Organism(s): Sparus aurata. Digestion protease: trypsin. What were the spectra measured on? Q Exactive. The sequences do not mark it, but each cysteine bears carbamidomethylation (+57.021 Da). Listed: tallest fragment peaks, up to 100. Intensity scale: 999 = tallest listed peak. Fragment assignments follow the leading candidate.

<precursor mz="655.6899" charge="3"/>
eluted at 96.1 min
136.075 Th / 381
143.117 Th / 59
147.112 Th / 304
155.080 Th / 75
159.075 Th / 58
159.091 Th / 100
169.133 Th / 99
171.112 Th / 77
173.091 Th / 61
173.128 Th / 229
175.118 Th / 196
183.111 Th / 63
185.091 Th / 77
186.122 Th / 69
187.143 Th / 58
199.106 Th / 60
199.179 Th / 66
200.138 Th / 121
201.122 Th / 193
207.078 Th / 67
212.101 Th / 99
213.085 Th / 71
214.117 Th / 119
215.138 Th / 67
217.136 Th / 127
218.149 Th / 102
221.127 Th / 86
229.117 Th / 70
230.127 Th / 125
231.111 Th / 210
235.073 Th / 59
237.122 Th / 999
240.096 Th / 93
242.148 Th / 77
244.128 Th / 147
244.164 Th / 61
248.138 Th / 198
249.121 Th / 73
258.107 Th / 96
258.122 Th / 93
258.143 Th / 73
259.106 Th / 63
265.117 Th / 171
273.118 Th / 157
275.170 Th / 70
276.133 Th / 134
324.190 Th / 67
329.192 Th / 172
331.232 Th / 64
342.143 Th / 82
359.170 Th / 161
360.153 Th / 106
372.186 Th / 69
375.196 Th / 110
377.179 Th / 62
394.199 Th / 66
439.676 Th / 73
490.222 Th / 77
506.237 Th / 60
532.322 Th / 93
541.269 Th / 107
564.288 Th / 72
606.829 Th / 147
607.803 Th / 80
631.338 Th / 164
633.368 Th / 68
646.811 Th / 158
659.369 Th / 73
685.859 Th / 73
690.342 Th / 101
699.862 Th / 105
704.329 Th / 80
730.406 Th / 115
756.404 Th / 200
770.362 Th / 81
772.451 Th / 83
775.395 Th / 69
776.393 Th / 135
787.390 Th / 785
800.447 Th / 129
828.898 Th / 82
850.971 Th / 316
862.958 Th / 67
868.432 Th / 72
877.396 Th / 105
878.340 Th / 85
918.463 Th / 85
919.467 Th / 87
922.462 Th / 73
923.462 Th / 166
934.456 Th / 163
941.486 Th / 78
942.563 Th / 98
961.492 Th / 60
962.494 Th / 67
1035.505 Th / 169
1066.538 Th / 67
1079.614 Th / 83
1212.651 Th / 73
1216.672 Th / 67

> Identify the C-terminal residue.
Lysine [K].

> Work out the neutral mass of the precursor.
1964.048 Da, i.e. (m/z − 1.00728) × 3.

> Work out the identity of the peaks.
[(147.11, "y1 +K"), (218.15, "y2 +A"), (331.23, "y3 +L"), (659.37, "y6 +AEQ"), (772.45, "y7 +I"), (942.56, "y9 +AV"), (1079.61, "y10 +H"), (1216.67, "y11 +H"), (800.45, "y15²⁺"), (850.97, "y16²⁺ +T"), (265.12, "b2 +TY"), (200.14, "y2-H2O"), (201.12, "y2-NH3"), (868.43, "b8-H2O"), (237.12, "a2"), (372.19, "int(TAQA)"), (136.08, "imm. Y")]

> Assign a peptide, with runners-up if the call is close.
1. TYTAQAIHHAVIAEQLAK 0.99
Further peaks fit a co-eluting peptide: SGVFTIYPDGPR (2+), giving y1 175.12, b3 244.13, y3 329.19, y5 541.27, y6 704.33, y8 918.46